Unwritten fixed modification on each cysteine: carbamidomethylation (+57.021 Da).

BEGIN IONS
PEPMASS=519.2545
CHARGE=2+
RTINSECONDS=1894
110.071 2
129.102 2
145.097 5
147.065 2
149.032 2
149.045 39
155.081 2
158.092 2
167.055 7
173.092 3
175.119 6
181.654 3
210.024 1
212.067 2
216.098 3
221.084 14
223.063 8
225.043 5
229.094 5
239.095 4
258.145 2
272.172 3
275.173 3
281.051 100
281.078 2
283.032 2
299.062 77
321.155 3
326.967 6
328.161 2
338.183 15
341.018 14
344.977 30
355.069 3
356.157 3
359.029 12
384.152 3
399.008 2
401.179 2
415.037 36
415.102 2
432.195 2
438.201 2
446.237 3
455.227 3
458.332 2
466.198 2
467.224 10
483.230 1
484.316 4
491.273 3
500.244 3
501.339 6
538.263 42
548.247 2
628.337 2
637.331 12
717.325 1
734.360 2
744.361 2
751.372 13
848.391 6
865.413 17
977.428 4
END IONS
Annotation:
m/z 145.097: a2
m/z 155.081: b2-H2O
m/z 158.092: y1-NH3
m/z 173.092: b2
m/z 175.119: y1
m/z 321.155: y2-NH3
m/z 328.161: internal NNV
m/z 338.183: y2
m/z 384.152: b4-NH3
m/z 401.179: b4
m/z 467.224: y3
m/z 500.244: b5
m/z 538.263: y4
m/z 637.331: y5
m/z 751.372: y6
m/z 848.391: y7-NH3
m/z 865.413: y7
Best candidate: ATNNVAEYR (prob. 99%)
Theoretical neutral mass: 1036.4938 Da | Share of listed intensity explained: 25% | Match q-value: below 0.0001 | Source protein: Bifunctional protein Rv2228c (Rv2228c, P9WLH5) | Residues: 43-51 | Organism: Mycobacterium tuberculosis | Measured neutral mass: 1036.494 Da | Order not shown by the fragments: A1-T2

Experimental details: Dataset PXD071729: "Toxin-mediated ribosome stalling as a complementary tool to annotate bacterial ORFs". The sample was taken from Mycobacterium tuberculosis H37Rv. Proteins were cut into peptides with trypsin. Run on Orbitrap Eclipse.